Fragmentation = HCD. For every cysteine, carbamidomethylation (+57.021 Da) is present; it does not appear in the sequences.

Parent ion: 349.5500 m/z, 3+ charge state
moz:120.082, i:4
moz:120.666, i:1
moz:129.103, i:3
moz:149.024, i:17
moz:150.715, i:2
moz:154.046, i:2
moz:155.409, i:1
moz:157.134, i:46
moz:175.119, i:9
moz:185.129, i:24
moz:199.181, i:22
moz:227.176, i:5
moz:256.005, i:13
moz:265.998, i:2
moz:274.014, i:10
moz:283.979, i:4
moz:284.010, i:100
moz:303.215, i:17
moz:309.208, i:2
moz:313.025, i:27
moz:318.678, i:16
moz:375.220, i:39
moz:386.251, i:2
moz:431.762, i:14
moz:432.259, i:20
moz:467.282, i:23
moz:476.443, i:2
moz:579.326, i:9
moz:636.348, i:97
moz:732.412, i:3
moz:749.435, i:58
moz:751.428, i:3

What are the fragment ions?
120.082 [imm(F)] | 157.134 [a2] | 175.119 [y1] | 185.129 [b2] | 199.181 [internal LL-CO] | 227.176 [internal LL] | 303.215 [y2] | 318.678 [y5^2] | 375.220 [y6^2] | 431.762 [y7^2] | 432.259 [y3] | 467.282 [y8^2] | 579.326 [y4] | 636.348 [y5] | 732.412 [y6-NH3] | 749.435 [y6]

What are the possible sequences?
IALLGFEKR (confidence 99%)

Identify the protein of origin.
Putative neutrophil cytosol factor 1B (NCF1B, A6NI72), residues 9 to 17; it is shared, with other genes numbering 1.